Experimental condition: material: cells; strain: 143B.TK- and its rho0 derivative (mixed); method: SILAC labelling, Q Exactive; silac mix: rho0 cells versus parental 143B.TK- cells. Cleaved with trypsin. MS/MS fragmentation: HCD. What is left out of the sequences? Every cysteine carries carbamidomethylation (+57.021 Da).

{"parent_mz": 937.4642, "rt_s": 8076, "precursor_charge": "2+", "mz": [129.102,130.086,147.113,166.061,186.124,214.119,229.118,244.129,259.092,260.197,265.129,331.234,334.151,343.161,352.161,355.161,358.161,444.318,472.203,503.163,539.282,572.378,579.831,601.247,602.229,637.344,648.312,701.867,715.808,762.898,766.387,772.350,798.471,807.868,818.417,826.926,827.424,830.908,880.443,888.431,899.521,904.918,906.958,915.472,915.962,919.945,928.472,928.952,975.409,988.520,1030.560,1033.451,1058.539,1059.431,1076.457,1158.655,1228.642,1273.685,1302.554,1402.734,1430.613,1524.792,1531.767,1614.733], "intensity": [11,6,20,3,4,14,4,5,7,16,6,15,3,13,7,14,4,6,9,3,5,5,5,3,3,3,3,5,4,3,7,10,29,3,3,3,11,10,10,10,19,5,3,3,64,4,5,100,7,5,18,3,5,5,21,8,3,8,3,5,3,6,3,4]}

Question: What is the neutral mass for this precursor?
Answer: Result 1872.914 Da; calc: (m/z − 1.00728) × 2.

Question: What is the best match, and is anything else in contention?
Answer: {"[Carbamyl]-AVEEEDKMTPEQLAIK": "very strong, 99%"}

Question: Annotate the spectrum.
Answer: 147.113: y1; 260.197: y2; 331.234: y3; 444.318: y4; 572.378: y5; 798.471: y7; 899.521: y8; 1030.560: y9; 1158.655: y10; 579.831: y10++; 1273.685: y11; 637.344: y11++; 1402.734: y12; 701.867: y12++; 1531.767: y13; 766.387: y13++; 830.908: y14++; 880.443: y15++; 214.119: b2; 343.161: b3; 472.203: b4; 601.247: b5; 975.409: b8; 1076.457: b9; 1302.554: b11; 1430.613: b12; 715.808: b12++; 772.350: b13++; 1614.733: b14; 807.868: b14++; 129.102: y1-H2O; 130.086: y1-NH3; 1059.431: b9-NH3; 186.124: a2; 928.952: prec-NH3++; 229.118: int(VE); 244.129: int(DK); 259.092: int(EE); 355.161: int(PEQ); 358.161: int(VEE); 503.163: int(EEED); 539.282: int(PEQLA)

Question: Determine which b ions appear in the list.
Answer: b2, b3, b4, b5, b8, b9, b11, b12, b13 and b14.

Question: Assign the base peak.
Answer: You are looking at prec-NH3++ at m/z 928.952, which corresponds to the whole peptide after loss of ammonia.